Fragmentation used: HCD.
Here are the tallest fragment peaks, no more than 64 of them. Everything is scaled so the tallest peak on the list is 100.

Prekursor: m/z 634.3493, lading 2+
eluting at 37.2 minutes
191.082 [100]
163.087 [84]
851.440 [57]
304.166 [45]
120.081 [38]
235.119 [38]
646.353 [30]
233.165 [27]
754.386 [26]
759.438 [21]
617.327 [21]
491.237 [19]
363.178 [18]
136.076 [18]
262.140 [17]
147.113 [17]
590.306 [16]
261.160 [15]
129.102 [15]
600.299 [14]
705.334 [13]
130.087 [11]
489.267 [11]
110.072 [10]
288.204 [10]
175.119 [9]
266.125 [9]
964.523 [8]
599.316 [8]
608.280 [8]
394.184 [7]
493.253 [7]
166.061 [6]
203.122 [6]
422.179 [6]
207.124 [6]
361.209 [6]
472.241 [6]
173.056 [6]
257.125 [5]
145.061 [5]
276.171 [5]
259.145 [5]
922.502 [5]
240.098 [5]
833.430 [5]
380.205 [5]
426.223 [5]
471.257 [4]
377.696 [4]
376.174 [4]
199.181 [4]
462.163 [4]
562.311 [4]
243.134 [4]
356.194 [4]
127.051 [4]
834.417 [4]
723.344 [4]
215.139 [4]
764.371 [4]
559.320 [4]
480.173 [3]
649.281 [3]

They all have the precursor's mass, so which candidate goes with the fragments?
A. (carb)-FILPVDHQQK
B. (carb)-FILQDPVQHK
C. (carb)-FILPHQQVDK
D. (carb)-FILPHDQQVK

Answer C: (carb)-FILPHQQVDK.

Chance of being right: 0.99
Annotation: [(110.072, "Imm-H"), (120.081, "Imm-F"), (129.102, "y1-18"), (130.087, "y1-17"), (147.113, "y1"), (163.087, "a1"), (191.082, "b1"), (207.124, "int(PH-28)"), (235.119, "int(PH)"), (257.125, "int(QQ)"), (262.140, "y2"), (266.125, "int(HQ)"), (276.171, "a2"), (304.166, "b2"), (356.194, "int(QQV)"), (361.209, "y3"), (363.178, "int(PHQ)"), (377.696, "y6(2+)"), (394.184, "int(HQQ)"), (426.223, "y7(2+)"), (471.257, "y4-18"), (472.241, "y4-17"), (489.267, "y4"), (491.237, "int(PHQQ)"), (493.253, "int(HQQV)"), (590.306, "int(PHQQV)"), (599.316, "y5-18"), (600.299, "y5-17"), (617.327, "y5"), (705.334, "int(PHQQVD)"), (754.386, "y6"), (833.430, "y7-18"), (834.417, "y7-17"), (851.440, "y7"), (964.523, "y8")]